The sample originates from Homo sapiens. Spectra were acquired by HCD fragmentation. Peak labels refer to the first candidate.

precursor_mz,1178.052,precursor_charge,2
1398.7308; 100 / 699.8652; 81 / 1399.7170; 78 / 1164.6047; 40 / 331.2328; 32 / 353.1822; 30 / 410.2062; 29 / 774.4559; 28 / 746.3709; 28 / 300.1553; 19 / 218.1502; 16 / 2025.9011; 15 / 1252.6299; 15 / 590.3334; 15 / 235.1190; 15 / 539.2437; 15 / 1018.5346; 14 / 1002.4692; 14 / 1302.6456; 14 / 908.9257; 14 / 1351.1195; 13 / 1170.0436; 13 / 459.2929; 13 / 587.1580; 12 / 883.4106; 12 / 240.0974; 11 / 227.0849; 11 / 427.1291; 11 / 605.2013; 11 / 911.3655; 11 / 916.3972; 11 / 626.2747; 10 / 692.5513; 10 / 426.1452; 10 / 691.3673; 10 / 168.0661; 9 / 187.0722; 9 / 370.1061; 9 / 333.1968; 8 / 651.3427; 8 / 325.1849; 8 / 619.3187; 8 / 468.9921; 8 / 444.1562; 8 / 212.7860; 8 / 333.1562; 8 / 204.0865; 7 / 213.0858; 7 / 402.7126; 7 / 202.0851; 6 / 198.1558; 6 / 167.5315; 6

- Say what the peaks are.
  {"y2 +AK": 218.1502, "y3 +L": 331.2328, "y4 +Q": 459.2929, "y5 +M": 590.3334, "y7 +AL": 774.4559, "y10 +FQD": 1164.6047, "y11^2+ +H": 651.3427, "y12 +P": 1398.7308, "y12^2+": 699.8652, "y16^2+": 908.9257, "b2 +(-17.03)-QQ": 240.0974, "b3 +I": 353.1822, "b4 +G": 410.2062, "b5 +E": 539.2437, "b6 +S": 626.2747, "a3": 325.1849, "internal GE": 187.0722, "internal DP": 213.0858, "internal PH": 235.1190, "internal IGE": 300.1553}

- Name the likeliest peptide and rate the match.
  (-17.03)-QQIGESDTDPHFQDALMQLAK [secure]

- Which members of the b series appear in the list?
  b2, b3, b4, b5 and b6.